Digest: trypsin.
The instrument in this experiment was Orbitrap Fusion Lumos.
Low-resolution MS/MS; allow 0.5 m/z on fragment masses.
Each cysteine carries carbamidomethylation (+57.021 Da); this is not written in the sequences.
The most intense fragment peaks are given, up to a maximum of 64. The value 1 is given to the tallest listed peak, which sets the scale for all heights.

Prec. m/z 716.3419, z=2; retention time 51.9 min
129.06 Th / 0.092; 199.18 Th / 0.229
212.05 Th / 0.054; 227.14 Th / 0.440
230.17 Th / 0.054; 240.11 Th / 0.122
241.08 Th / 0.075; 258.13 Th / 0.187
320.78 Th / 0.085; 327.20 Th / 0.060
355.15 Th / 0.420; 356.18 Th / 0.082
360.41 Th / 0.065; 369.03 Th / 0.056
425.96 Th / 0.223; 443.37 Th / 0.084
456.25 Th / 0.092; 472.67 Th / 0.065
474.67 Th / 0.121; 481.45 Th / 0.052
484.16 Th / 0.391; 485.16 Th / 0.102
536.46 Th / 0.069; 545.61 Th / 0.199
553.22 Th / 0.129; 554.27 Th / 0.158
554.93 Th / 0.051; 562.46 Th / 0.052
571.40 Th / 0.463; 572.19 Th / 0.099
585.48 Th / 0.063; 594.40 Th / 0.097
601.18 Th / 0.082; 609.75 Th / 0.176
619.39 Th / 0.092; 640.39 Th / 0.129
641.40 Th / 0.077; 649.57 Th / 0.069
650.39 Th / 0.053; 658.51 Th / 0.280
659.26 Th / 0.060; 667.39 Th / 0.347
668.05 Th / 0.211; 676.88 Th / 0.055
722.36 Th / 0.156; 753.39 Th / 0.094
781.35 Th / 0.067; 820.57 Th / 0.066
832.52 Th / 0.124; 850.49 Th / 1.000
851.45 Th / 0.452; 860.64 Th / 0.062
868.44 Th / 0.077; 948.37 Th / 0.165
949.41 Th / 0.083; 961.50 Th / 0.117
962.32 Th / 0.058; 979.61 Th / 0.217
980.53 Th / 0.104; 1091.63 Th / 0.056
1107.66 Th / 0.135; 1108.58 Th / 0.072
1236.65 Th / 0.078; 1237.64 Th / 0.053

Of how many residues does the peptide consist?
The peptide has 12 residues.

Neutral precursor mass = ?
Neutral mass: 1430.669 Da; formula: (m/z − 1.00728) × 2.

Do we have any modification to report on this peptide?
Yes, it bears phosphorylation on S7.

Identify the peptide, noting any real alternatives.
PEQEPLS(ph)PNGRK (almost certain, 99%)

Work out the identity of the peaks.
* 850.49 = y8-H3PO4
* 571.40 = y5
* 851.45 = y7
* 227.14 = b2
* 355.15 = b3
* 484.16 = b4
* 667.39 = parent-H3PO4++
* 199.18 = a2
* 425.96 = y8-H3PO4++
* 979.61 = y9-H3PO4
* 668.05 = y11++
* 948.37 = y8
* 554.27 = y5-NH3 or y10-H3PO4++
* 1107.66 = y10-H3PO4
* 640.39 = y6-H3PO4
* 553.22 = a5 or y5-H2O
* 980.53 = y9-H3PO4 isotope
* 485.16 = b4 isotope
* 594.40 = b11-H3PO4++ or y10-H2O++
* 753.39 = y7-H3PO4
* 129.06 = y1-H2O
* 456.25 = a4
* 320.78 = y6-H3PO4++
* 949.41 = y8 isotope
* 356.18 = b3 isotope
* 1236.65 = y11-H3PO4
* 1108.58 = y10-H3PO4 isotope
* 360.41 = y3
* 860.64 = b8-H3PO4
* 327.20 = a3
* 1237.64 = y11-H3PO4 isotope

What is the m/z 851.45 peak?
You are looking at y7 at m/z 851.45, which corresponds to the last 7 residues (LSPNGRK), charge 1+.

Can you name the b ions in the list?
b2, b3 and b4.

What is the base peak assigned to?
m/z 850.49, ion y8-H3PO4, the last 8 residues (PLSPNGRK), charge 1+ after loss of phosphoric acid.